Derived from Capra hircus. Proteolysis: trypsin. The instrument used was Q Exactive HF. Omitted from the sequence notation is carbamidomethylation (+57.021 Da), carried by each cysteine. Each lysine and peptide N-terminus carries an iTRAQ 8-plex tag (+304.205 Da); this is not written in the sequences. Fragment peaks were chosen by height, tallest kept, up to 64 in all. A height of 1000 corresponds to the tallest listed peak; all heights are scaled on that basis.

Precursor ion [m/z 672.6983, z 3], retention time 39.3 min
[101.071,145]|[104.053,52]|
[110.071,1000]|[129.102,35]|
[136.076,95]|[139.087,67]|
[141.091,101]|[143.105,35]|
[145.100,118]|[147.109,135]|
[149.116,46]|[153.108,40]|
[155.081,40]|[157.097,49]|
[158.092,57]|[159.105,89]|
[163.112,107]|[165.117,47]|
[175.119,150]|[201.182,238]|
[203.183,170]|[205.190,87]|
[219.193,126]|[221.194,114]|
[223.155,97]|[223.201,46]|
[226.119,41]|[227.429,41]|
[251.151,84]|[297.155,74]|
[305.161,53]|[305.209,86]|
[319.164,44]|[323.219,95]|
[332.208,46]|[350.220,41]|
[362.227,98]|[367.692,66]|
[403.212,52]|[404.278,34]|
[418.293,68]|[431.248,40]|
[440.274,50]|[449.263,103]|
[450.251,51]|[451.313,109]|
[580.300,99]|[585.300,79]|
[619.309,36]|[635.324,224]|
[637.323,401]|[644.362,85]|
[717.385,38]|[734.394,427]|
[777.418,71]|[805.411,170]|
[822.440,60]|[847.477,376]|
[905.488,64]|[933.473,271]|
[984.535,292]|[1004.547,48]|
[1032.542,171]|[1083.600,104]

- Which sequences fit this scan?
  GSMGPAQVHLVGQGAFR (99%)

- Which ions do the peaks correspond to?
  101.071,immonium Q
104.053,immonium M
110.071,immonium H
129.102,internal-VG-CO
155.081,internal-GP
157.097,internal-VG
158.092,y1-NH3
175.119,y1
223.155,internal-HL-CO
226.119,internal-GPA
251.151,internal-HL
297.155,internal-PAQ
305.161,y2-NH3
305.209,cleaved tag
350.220,internal-VHL
431.248,b2-H2O
449.263,b2
450.251,y4
580.300,b3
585.300,b9++
619.309,b4-H2O
635.324,y6
637.323,b4
734.394,b5
777.418,a6
805.411,b6
847.477,y8
933.473,b7
984.535,y9
1004.547,a8
1032.542,b8
1083.600,y10